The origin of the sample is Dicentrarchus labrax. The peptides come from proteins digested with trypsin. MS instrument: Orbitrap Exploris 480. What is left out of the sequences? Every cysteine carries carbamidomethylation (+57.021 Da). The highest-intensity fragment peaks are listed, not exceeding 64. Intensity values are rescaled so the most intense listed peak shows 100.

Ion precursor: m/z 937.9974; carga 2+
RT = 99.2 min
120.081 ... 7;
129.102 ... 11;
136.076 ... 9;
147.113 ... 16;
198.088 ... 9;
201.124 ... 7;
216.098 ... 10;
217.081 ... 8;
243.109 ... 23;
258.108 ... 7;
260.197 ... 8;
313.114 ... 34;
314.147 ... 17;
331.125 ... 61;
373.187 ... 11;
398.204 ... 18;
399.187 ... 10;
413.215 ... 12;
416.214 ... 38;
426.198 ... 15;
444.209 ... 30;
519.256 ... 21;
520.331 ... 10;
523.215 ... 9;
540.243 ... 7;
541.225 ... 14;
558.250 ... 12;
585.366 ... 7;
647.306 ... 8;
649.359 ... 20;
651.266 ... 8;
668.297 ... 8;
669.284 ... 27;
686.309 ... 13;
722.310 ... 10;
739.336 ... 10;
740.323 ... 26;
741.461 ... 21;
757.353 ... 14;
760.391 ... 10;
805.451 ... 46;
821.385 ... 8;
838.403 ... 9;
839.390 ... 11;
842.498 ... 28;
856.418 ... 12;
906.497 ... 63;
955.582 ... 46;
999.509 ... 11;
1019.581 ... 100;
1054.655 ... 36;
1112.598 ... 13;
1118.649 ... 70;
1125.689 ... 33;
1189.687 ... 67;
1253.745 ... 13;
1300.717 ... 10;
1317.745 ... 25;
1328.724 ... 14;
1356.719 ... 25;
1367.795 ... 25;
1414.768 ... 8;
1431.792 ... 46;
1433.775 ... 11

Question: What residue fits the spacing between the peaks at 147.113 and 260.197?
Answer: The match is leucine or isoleucine (L/I): gap 113.084, residue mass 113.084.

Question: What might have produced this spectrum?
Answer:
1) GGTDINQAVLTGVEM(ox)LLK (secure)

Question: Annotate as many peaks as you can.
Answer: y_1 147.113, y_2 260.197, y_5 649.359, y_7 805.451, y_8 906.497, y_9 1019.581, y_10 1118.649, y_11 1189.687, y_12 1317.745, y_13 1431.792, b_3 216.098, b_4 331.125, b_5 444.209, b_6 558.250, b_7 686.309, b_8 757.353, b_9 856.418, y_1-H2O 129.102, y_8-CH4SO 842.498, y_9-CH4SO 955.582, y_10-CH4SO 1054.655, y_11-CH4SO 1125.689, y_12-CH4SO 1253.745, y_12-NH3 1300.717, y_13-CH4SO 1367.795, y_13-NH3 1414.768, b_3-H2O 198.088, b_4-H2O 313.114, b_5-H2O 426.198, b_6-H2O 540.243, b_6-NH3 541.225, b_7-H2O 668.297, b_7-NH3 669.284, b_8-H2O 739.336, b_8-NH3 740.323, b_9-H2O 838.403, b_9-NH3 839.390, a_5 416.214, internal TD 217.081, internal NQ 243.109, internal NQA 314.147, internal NQAV 413.215
Probably mixed in: VSDGRLEIELPFPFQQ, charge 2, m/z 937.99; its peaks: y_4 519.256, b_9 999.509, b_10 1112.598, b_12 1356.719